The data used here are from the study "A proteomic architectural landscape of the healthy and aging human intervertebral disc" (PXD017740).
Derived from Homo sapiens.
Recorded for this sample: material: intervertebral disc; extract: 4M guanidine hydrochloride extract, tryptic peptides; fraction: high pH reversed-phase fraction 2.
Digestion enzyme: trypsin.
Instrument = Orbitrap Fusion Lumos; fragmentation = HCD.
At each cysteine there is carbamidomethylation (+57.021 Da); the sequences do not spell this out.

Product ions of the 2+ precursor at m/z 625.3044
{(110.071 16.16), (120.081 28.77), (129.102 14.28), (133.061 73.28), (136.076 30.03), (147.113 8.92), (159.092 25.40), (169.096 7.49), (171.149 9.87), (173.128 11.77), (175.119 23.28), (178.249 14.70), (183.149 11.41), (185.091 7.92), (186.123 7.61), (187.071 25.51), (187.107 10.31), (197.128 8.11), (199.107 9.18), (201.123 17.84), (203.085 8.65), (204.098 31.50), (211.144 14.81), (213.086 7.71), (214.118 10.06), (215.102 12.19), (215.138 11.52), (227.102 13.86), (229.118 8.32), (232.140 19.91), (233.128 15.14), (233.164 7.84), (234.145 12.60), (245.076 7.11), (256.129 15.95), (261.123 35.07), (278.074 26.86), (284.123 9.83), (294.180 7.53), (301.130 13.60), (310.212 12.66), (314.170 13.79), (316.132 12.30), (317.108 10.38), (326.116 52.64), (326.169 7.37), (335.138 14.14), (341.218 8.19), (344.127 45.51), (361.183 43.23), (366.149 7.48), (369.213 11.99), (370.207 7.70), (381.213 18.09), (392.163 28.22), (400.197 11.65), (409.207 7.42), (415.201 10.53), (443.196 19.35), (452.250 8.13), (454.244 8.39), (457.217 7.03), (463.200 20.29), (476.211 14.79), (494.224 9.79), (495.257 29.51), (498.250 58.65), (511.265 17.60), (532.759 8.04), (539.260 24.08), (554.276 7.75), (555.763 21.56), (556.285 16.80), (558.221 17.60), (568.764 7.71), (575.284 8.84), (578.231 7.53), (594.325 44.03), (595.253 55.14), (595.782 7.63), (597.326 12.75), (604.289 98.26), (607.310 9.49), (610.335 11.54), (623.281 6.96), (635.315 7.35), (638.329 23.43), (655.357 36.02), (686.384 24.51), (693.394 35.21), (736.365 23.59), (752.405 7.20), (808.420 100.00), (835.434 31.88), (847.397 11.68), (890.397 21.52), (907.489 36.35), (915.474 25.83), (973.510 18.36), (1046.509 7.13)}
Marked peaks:
133.061: y1 +N
204.098: y2 +A
335.138: y3 +M
595.253: y5 +PY
556.285: b5
655.357: b6 +V
752.405: b7 +P
915.474: b8 +Y
1046.509: b9 +M
187.071: y2-17
578.231: y5-17
539.260: b5-17
638.329: b6-17
129.102: a2
366.149: internal YMA
392.163: internal PYM
400.197: internal VWN
457.217: internal GVWN
463.200: internal PYMA
136.076: immonium Y
159.092: immonium W
Call: VGVWNVPYMAN
Conf.: almost certain
Mass error: -1.5 ppm | Protein match: Procollagen-lysine,2-oxoglutarate 5-dioxygenase 2 (PLOD2, O00469) | Location: 453-463 | Protein's organism: Homo sapiens | Order not shown by the fragments: V1-N5